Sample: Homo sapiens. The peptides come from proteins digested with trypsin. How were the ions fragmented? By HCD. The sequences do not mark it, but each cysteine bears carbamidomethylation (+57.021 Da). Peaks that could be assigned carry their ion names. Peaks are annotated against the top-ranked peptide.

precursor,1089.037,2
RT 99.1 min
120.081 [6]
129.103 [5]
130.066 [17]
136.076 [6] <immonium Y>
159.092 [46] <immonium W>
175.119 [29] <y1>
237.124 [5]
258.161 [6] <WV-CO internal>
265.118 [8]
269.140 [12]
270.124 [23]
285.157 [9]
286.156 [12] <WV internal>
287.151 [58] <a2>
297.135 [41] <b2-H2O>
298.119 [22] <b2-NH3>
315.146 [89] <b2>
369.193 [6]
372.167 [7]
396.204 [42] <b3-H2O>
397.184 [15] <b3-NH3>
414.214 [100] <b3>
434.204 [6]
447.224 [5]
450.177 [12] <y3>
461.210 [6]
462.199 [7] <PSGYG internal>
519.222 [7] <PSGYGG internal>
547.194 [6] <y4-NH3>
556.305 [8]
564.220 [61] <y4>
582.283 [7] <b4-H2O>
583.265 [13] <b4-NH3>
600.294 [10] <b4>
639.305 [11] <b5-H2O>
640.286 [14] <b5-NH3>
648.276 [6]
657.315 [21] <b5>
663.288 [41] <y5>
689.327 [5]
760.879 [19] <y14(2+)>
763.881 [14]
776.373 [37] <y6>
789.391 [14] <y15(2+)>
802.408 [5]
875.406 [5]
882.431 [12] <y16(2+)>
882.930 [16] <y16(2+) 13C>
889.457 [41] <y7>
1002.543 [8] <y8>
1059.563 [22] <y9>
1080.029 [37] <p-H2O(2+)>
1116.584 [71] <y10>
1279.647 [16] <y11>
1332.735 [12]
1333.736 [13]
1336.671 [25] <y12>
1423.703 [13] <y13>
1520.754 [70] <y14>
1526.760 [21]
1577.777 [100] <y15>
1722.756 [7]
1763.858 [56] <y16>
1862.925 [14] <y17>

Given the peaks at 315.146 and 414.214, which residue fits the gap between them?
Here the gap is 99.068, a match for valine (V) with its residue mass of 99.068.

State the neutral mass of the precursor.
With 1.00728 as the proton mass, (m/z − 1.00728) × 2 = 2176.059 Da.

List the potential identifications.
1. QWVWGPSGYGGILLVNCDR, probability 99%

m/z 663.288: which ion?
m/z 663.288 = y5; the last 5 residues (VNCDR), charge 1+.

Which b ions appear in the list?
b2, b3, b4 and b5.

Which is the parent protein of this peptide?
Protein-arginine deiminase type-3 (PADI3, Q9ULW8), residues 138 to 156.

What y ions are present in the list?
y1, y3, y4, y5, y6, y7, y8, y9, y10, y11, y12, y13, y14, y15, y16 and y17.